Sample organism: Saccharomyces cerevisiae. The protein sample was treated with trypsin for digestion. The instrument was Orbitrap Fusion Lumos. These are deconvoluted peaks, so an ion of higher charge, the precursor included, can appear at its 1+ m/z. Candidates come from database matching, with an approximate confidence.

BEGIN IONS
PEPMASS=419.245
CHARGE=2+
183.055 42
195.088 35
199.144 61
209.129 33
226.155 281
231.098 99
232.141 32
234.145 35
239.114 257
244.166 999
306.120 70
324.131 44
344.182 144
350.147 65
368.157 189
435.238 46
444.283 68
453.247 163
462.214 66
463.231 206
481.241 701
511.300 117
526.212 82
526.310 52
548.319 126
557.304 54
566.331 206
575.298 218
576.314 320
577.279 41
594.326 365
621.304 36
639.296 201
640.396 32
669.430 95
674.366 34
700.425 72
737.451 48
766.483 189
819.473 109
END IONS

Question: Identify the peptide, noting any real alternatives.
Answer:
#1 HTELIPK (99%)

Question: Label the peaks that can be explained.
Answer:
ion	m/z
y2-H2O	226.155
int(TE)	231.098
b2	239.114
y2	244.166
int(TEL)	344.182
b3-H2O	350.147
b3	368.157
a4	453.247
b4-H2O	463.231
b4	481.241
a5	566.331
b5-H2O	576.314
b5	594.326
y6	700.425

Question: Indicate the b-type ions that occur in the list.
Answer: b2, b3, b4 and b5.

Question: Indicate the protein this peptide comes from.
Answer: Intermembrane lipid transfer protein VPS13 (VPS13, Q07878), residues 1469 to 1475.

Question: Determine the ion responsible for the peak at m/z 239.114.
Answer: That peak, m/z 239.114, is b2: the first 2 residues (HT), charge 1+.